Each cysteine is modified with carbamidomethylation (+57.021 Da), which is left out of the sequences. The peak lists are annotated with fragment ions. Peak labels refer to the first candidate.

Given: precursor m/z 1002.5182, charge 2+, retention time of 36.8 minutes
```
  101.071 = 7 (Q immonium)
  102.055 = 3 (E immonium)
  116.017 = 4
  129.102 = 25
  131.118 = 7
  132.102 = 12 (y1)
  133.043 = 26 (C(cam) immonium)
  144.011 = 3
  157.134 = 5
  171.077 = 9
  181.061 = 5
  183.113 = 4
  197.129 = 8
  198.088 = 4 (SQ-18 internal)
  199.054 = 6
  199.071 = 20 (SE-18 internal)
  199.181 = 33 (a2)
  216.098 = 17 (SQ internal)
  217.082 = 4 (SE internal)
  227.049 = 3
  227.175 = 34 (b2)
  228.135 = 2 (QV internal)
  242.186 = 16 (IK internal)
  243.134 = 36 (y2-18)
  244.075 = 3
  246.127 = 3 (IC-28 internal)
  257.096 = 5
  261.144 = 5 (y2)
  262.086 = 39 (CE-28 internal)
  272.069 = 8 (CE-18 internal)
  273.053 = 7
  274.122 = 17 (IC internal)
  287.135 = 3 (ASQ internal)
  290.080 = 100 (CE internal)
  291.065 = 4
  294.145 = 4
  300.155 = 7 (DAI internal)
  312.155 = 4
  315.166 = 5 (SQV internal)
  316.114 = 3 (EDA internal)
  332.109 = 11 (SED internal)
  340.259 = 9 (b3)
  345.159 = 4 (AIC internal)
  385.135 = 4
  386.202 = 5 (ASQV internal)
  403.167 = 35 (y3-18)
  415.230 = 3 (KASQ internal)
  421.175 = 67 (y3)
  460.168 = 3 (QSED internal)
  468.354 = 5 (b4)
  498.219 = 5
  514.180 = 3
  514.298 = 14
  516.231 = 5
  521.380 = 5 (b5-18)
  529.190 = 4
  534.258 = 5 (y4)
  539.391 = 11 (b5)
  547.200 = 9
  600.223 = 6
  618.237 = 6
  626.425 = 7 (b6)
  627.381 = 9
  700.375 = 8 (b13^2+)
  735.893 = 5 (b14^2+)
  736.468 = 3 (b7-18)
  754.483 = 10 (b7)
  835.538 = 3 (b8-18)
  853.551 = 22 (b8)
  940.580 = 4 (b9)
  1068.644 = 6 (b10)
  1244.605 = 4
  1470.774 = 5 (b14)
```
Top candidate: IIIKASQVSQSEDAICEL
Estimated probability: 0.99
Chemical formula: C85H146N22O31S
Monoisotopic mass: 2003.0245 Da
Backbone bonds with an ion: 14 of 17
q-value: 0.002
Neutral mass: 2003.022 Da
Specificity: one end was not made by the enzyme

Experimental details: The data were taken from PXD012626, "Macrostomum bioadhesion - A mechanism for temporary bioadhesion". Biological source: Macrostomum lignano. Conditions of this sample: strain: DV1; material: adhesive footprints. Digested with chymotrypsin. The instrument was Q Exactive, and the fragmentation method was HCD.